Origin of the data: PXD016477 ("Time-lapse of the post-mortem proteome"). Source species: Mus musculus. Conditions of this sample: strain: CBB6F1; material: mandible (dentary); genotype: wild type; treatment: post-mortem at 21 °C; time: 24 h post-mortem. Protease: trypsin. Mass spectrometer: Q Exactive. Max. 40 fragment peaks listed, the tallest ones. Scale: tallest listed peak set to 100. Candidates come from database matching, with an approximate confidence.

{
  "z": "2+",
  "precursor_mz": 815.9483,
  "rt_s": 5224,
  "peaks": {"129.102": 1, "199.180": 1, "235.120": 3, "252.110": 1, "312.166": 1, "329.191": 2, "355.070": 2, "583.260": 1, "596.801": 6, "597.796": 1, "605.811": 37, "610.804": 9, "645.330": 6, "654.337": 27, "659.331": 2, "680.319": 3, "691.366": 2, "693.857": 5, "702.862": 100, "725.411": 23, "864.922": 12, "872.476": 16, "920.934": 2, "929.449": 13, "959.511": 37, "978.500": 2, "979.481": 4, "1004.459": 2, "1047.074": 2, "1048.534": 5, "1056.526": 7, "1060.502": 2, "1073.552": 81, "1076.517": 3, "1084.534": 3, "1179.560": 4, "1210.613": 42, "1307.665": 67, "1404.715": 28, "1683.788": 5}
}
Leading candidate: LLPPHNSFPWIGPR - secure, 99%
Modifications: none
Formula: C79H115N21O17
Calculated mass: 1629.8780 Da
Intensity explained: 87%
Backbone bonds with an ion: 8 of 13
Source protein: Ameloblastin (Ambn, O55189)
Species: Mus musculus
Annotated peaks:
mz,ion
199.180,a2
235.120,internal PH
252.110,internal HN
312.166,y3-NH3
329.191,y3
583.260,internal PHNSF
596.801,y10-H2O²⁺
605.811,y10²⁺
645.330,y11-H2O²⁺
654.337,y11²⁺
680.319,internal PPHNSF
693.857,y12-H2O²⁺
702.862,y12²⁺
725.411,y6
872.476,y7
959.511,y8
1056.526,y9-NH3
1073.552,y9
1210.613,y10
1307.665,y11
1404.715,y12